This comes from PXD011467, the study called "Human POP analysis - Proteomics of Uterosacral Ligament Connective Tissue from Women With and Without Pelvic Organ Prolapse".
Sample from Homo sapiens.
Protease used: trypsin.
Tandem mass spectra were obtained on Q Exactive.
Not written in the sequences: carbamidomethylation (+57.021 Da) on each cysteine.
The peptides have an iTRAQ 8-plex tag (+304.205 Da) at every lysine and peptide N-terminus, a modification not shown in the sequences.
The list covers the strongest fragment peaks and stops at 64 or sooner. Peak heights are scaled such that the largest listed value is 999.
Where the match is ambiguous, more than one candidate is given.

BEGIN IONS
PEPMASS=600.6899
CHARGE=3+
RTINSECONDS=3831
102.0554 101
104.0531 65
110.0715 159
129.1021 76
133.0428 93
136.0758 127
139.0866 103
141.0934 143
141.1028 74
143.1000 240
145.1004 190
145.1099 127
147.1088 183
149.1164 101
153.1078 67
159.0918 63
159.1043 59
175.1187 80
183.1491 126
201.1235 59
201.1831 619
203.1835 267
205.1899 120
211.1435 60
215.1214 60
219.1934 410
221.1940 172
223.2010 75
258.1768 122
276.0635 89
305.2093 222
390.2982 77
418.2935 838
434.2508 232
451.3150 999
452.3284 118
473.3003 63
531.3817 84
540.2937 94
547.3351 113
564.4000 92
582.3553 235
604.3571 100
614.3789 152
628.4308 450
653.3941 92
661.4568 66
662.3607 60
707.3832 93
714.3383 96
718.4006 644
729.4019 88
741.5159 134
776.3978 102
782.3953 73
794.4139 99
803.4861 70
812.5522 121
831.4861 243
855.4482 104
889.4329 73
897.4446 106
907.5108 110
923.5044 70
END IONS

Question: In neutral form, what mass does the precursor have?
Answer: Using (m/z − 1.00728) × 3, the mass is 1799.048 Da.

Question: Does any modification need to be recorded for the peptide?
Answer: None to report.

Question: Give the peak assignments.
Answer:
m/z 451.3150: y1
m/z 614.3789: y2
m/z 729.4019: y3
m/z 889.4329: y4
m/z 418.2935: b1
m/z 628.4308: b3
m/z 741.5159: b4
m/z 812.5522: b5
m/z 390.2982: a1
m/z 133.0428: C(cam) immonium
m/z 136.0758: Y immonium
m/z 305.2093: whole tag

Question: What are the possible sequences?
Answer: LPLLAVCDYK [99%]